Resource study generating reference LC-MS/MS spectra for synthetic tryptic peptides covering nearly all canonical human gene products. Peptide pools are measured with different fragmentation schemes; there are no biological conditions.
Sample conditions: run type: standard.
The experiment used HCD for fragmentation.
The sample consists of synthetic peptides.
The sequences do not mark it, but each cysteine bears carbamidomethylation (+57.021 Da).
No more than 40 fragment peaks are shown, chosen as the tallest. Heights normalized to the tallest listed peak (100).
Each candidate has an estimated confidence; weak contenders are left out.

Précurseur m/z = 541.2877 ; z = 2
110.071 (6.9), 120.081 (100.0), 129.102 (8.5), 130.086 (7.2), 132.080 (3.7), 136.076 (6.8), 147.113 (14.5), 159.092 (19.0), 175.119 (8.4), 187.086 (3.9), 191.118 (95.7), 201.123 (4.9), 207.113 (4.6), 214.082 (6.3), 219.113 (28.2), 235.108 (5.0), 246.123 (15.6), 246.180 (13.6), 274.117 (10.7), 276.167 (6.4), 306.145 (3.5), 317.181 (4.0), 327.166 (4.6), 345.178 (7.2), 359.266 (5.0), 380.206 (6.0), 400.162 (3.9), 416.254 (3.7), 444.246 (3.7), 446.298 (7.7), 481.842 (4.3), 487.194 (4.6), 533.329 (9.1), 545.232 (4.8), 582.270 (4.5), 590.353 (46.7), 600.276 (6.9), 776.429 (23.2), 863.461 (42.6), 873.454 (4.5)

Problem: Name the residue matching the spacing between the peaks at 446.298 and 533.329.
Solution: Between the peaks lies a gap of 87.031, matching serine (S), for which the residue mass is 87.032.

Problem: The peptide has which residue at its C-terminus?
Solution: K = lysine.

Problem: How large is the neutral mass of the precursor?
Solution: Computed: 1080.561 Da. Method: (m/z − 1.00728) × 2.

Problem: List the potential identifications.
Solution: AFSWGSSLVK (99%)

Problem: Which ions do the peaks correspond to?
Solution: imm F (120.081), y1-H2O (129.102), y1-NH3 (130.086), y1 (147.113), imm W (159.092), a2 (191.118), internal SL (201.123), internal FS-CO (207.113), b2 (219.113), internal FS (235.108), internal SW-CO (246.123), y2 (246.180), internal SW (274.117), b3 (306.145), internal GSSL (345.178), y3 (359.266), y7-NH3^2 (380.206), y4 (446.298), y5 (533.329), y6 (590.353), y7 (776.429), y8 (863.461)

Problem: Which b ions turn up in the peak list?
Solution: b2 and b3.

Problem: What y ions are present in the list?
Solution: y1, y2, y3, y4, y5, y6, y7 and y8.

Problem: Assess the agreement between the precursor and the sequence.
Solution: By calculation the m/z is 541.2875, which means an error of +0.4 ppm.

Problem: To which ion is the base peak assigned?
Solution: The peak at m/z 120.081 is imm F: the immonium ion of phenylalanine.